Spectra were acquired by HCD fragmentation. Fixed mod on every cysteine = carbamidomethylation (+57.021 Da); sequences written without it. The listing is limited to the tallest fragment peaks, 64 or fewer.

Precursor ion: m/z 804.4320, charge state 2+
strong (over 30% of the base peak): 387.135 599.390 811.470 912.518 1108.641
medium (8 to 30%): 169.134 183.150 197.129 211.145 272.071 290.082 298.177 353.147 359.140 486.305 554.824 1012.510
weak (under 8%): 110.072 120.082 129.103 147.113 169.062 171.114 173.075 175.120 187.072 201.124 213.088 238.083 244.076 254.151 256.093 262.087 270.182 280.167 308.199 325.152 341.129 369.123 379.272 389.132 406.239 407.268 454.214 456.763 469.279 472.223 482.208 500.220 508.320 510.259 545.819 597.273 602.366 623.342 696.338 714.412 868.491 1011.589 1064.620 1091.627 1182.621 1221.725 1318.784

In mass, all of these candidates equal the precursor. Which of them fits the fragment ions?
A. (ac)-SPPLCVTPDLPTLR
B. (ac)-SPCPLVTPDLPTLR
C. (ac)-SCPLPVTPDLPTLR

C

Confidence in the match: 99%
Peak identities:
1108.641  y10
811.470  y7
387.135  b3
912.518  y8
599.390  y5
554.824  y10²⁺
298.177  PVT internal
290.082  b2
183.150  PL-CO internal
486.305  y4
197.129  PV internal
272.071  b2-H2O
169.134  PV-CO internal
359.140  a3
211.145  PL internal
545.819  y10-H2O²⁺
456.763  y8²⁺
1318.784  y12
500.220  b4
1011.589  y9
175.120  y1
1221.725  y11
597.273  b5
201.124  VT internal
407.268  PLPV internal
714.412  y6
369.123  b3-H2O
280.167  PVT-H2O internal
406.239  y7²⁺
213.088  PD internal
482.208  b4-H2O
472.223  a4
469.279  y4-NH3
510.259  PVTPD internal
623.342  PVTPDL internal
308.199  PLP internal
602.366  y11-H2O²⁺
262.087  a2
696.338  b6